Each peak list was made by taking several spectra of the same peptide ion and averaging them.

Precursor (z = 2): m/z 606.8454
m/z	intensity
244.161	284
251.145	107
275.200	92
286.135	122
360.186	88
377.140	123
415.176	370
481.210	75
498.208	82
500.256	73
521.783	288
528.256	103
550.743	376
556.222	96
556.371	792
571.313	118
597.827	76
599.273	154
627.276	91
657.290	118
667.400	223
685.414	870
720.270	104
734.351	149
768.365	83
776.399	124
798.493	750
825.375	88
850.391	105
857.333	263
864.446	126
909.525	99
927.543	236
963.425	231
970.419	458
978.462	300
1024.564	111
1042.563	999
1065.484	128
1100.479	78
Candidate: AVDEIEPALKK
Chance of being right: 99%
Alternative assignments: none
Modified residues: none
Theoretical neutral mass: 1211.6762 Da
Intensity explained: 60%
Residues the ladder does not order: P7-A8
Assignments: 275.200 y2 | 556.371 y5 | 685.414 y6 | 798.493 y7 | 927.543 y8 | 1042.563 y9 | 521.783 y9(2+) | 571.313 y10(2+) | 286.135 b3 | 415.176 b4 | 528.256 b5 | 657.290 b6 | 825.375 b8 | 667.400 y6-H2O | 909.525 y8-H2O | 1024.564 y9-H2O | 500.256 a5 | 597.827 p-H2O(2+)

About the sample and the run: The analysed material came from Zea mays. Fragmentation type: CID.